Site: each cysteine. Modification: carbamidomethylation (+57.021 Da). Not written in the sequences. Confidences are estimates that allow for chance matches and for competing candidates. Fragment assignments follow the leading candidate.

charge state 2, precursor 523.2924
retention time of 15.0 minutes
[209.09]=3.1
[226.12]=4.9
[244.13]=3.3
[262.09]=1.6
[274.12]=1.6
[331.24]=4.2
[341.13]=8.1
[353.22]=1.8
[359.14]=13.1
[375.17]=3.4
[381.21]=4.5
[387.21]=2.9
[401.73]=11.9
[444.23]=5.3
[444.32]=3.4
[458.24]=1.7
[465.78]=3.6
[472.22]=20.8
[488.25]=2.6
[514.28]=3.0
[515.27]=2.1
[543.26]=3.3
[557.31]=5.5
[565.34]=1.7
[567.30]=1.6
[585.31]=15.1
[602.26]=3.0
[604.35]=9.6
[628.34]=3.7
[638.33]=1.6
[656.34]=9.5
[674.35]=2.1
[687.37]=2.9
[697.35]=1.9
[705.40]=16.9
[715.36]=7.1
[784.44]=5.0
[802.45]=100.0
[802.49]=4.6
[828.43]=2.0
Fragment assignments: 331.24 y3 | 444.32 y4 | 604.35 y5 | 705.40 y6 | 802.45 y7 | 401.73 y7(2+) | 465.78 y8(2+) | 244.13 b2 | 602.26 b5 | 828.43 b7 | 784.44 y7-H2O | 226.12 b2-H2O | 514.28 parent-H2O(2+) | 262.09 int(TC) | 274.12 int(CI) | 341.13 int(PTC-H2O) | 359.14 int(PTC) | 375.17 int(TCI) | 387.21 int(CIL) | 458.24 int(CILA) | 472.22 int(PTCI) | 488.25 int(TCIL) | 585.31 int(PTCIL) | 656.34 int(PTCILA)
Leading candidate: DKPTCILAK
P(correct): 99%
Mods: only the fixed ones
Calculated mass: 1044.5638 Da
Precursor mass error: +6.2 ppm
Share of listed intensity explained: 83%
Observed mass: 1044.570 Da
Order not fixed by the main ion series: A8-K9

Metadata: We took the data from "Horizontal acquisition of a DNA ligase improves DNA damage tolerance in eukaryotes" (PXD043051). Organism: Adineta vaga. The sample was digested using trypsin. Measured on timsTOF Pro.